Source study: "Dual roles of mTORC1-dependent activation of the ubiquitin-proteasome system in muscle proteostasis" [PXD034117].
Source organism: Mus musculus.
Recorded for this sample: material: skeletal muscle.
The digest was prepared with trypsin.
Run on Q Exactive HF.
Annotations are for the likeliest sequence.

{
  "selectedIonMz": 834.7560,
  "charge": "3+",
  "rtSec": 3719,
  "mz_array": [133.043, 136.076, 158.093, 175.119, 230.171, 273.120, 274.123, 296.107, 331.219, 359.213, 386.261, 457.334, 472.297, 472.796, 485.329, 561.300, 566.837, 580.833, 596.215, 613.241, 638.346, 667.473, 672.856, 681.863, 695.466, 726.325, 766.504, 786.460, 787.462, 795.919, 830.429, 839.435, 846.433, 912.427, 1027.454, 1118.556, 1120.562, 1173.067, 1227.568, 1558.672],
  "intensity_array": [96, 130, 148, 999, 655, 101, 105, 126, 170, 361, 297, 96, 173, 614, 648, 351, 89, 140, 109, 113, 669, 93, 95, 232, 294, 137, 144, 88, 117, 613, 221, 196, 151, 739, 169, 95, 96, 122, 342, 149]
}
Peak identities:
133.043 → immonium C(cam)
136.076 → immonium Y
158.093 → y1-NH3
175.119 → y1
230.171 → whole tag
273.120 → y2-NH3
274.123 → int. LC[Carbamidomethyl]
331.219 → a1
359.213 → b1
472.297 → b2
472.796 → b4++
580.833 → b6++
596.215 → y4-NH3
613.241 → y4
638.346 → b7++
672.856 → b8-H2O++
681.863 → b8++
726.325 → y5
795.919 → b10++
830.429 → b11-H2O++
839.435 → b11++
912.427 → y7
1027.454 → y8
1227.568 → y10
1558.672 → y13
Sequence: [TMT6plex]-ELK[TMT6plex]DSEDSLDSVLC[Carbamidomethyl]YDR
Estimated confidence: confident
Elemental formula: C100[13C]8H174N24[15N]2O39S
Error: +4.0 ppm
Explained intensity: 73%
Cleavages seen: 12 of 16
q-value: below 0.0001
Protein match: Kelch-like protein 40 (Klhl40, Q9D783)
Location: 421-437
Protein's organism: Mus musculus
Measured neutral mass: 2501.246 Da
Residues whose order the peaks leave open: K3-D4, S5-E6, C14-D16